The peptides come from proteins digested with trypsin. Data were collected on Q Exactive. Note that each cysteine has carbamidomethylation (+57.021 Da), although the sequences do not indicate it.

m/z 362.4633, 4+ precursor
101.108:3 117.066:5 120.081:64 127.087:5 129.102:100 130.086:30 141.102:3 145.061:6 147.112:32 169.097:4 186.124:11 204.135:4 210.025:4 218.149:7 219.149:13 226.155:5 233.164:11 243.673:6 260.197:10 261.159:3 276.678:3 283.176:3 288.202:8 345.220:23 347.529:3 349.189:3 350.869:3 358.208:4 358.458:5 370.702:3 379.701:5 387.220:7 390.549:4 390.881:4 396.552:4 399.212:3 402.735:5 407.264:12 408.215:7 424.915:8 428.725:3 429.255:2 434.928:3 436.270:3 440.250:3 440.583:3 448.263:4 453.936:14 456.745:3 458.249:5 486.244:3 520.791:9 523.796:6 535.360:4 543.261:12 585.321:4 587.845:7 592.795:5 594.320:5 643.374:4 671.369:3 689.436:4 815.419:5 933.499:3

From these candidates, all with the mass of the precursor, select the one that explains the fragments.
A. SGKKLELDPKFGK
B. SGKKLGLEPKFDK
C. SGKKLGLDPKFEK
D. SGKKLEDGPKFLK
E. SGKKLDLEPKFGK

D fits best. The b and y ions that match come to 10 for A, 7 for B, 7 for C, 23 for D and 8 for E.

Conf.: 0.99
What each peak is: 101.108 (K immonium) | 117.066 (a2) | 120.081 (F immonium) | 129.102 (y1-H2O) | 130.086 (y1-NH3) | 145.061 (b2) | 147.112 (y1) | 186.124 (internal-GK) | 204.135 (y3++) | 226.155 (internal-PK) | 233.164 (internal-FL-CO) | 260.197 (y2) | 261.159 (internal-FL) | 283.176 (internal-GPK) | 345.220 (y6++) | 347.529 (b10+++) | 358.208 (p-NH3++++) | 358.458 (p-NH3++++ 13C) | 370.702 (b7-H2O++) | 379.701 (b7++) | 396.552 (b11+++) | 399.212 (b8-H2O++) | 402.735 (y7++) | 407.264 (y3) | 408.215 (b8++) | 434.928 (y11+++) | 453.936 (y12+++) | 456.745 (b9++) | 458.249 (y8-H2O++) | 520.791 (b10++) | 523.796 (y9++) | 535.360 (y4) | 585.321 (b11-H2O++) | 587.845 (y10++) | 594.320 (b11++) | 643.374 (b6) | 689.436 (y6) | 815.419 (b8) | 933.499 (y8)